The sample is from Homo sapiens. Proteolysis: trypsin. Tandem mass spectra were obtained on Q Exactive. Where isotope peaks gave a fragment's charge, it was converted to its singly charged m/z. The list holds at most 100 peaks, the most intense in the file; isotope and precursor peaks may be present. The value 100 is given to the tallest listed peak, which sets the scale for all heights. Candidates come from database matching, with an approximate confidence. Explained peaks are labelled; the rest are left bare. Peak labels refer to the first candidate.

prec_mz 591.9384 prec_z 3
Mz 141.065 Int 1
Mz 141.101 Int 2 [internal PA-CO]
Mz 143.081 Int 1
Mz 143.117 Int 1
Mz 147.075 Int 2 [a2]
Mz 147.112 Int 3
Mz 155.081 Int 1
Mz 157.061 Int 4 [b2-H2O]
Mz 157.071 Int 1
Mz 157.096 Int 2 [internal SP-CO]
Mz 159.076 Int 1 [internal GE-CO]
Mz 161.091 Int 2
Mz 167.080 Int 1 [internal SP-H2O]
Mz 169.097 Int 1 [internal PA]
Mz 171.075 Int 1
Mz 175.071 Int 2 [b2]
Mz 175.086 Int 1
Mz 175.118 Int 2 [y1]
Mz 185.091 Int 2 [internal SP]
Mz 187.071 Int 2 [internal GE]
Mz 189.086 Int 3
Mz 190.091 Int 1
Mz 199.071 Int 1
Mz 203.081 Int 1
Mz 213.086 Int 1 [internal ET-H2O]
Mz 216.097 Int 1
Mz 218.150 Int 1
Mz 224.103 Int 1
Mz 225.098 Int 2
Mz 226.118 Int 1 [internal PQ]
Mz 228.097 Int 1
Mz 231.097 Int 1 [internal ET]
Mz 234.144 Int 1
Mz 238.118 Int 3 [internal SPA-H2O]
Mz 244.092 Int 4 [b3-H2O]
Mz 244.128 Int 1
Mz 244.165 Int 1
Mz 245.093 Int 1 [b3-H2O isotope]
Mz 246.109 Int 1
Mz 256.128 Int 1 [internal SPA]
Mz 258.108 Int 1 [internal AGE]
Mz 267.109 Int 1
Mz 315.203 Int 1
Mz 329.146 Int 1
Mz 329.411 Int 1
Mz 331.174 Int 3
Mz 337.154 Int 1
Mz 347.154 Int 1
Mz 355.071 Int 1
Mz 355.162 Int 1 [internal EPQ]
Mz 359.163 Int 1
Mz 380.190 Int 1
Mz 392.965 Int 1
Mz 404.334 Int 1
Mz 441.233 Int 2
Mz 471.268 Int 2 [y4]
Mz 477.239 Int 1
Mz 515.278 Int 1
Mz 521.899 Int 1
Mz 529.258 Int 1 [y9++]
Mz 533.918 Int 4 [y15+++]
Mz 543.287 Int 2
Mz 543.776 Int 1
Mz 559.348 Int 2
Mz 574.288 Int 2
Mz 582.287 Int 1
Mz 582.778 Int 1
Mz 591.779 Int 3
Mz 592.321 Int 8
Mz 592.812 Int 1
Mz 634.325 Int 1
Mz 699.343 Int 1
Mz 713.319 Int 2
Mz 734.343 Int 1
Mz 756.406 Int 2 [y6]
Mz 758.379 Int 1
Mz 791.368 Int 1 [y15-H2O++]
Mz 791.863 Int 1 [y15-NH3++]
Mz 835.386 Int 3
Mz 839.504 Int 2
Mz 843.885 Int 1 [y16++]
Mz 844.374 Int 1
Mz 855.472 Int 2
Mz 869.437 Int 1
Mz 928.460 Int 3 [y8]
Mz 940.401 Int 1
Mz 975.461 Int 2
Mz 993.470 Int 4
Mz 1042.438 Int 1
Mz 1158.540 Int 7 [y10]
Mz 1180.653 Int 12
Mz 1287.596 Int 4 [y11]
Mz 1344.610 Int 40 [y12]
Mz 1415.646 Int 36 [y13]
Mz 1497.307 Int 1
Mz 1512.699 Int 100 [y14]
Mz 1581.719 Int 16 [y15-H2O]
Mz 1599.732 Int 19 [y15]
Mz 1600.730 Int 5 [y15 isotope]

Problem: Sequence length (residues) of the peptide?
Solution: The peptide has 17 residues.

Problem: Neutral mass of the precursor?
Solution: 1772.793 Da, obtained as 3 × (m/z − 1.00728).

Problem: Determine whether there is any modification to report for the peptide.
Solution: The answer is no.

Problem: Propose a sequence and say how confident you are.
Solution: SSSPAGETEGDREPQAR (confidence 0.99)